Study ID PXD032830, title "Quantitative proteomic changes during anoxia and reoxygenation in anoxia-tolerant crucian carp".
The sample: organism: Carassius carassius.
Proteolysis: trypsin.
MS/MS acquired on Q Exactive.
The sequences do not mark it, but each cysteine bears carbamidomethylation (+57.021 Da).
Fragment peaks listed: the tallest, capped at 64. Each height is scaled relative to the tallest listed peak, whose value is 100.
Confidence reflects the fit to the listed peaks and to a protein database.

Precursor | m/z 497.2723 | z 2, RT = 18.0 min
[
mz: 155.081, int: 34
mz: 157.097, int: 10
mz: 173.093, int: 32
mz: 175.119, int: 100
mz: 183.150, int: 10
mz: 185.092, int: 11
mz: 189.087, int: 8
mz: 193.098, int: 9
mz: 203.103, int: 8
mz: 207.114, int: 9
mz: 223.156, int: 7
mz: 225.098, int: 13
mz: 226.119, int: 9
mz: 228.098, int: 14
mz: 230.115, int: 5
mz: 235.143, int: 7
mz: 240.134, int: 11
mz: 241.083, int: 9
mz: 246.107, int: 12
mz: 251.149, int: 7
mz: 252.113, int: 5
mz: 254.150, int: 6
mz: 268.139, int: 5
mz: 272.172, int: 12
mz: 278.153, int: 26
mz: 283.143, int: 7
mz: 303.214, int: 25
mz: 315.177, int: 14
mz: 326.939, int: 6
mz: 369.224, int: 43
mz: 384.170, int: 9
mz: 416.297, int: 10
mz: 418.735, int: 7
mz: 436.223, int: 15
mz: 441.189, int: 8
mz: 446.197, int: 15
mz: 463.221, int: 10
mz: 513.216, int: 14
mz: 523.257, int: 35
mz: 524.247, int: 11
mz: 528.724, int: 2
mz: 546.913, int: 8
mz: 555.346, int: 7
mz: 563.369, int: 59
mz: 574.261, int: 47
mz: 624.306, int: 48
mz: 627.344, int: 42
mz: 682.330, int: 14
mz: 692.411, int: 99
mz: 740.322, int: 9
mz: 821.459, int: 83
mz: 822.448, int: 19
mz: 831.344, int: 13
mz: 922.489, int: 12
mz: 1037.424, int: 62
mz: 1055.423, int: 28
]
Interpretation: ATEEFIKR
Confidence: 0.50
Other contenders: ATEEFLKR (0.50)
Precursor neutral mass: 992.530 Da
Peak assignments (top candidate): 175.12 y1; 692.41 y5; 821.46 y6; 563.37 y4; 155.08 b2-H2O; 173.09 b2; 303.21 y2; 922.49 y7; 416.30 y3